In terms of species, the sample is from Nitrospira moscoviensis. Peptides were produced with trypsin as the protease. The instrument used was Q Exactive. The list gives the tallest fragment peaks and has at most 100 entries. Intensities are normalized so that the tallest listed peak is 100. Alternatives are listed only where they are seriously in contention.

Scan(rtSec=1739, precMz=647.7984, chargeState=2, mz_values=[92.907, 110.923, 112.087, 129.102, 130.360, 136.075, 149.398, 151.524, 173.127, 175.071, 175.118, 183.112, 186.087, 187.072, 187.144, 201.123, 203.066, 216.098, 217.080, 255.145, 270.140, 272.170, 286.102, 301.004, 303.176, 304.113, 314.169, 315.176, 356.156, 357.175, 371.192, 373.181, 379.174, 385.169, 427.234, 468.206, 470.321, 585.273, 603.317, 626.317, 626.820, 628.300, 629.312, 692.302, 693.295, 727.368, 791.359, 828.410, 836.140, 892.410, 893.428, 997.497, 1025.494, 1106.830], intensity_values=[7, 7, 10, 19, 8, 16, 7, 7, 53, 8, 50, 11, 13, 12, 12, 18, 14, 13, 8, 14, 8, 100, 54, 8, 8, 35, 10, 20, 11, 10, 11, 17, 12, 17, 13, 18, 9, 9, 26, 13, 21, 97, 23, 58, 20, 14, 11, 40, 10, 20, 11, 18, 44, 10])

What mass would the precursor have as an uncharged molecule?
The value is 1293.582 Da, the product of (m/z − 1.00728) and 2.

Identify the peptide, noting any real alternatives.
SDTVTVPTDGM[Oxidation]R (very high)

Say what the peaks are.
{"175.118": "y1", "379.174": "y3", "692.302": "y6", "791.359": "y7", "892.410": "y8", "203.066": "b2", "304.113": "b3", "315.176": "y3-CH4SO", "628.300": "y6-CH4SO", "727.368": "y7-CH4SO", "286.102": "b3-H2O", "385.169": "b4-H2O", "175.071": "a2", "112.087": "Imm-R-NH3"}

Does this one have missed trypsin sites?
No.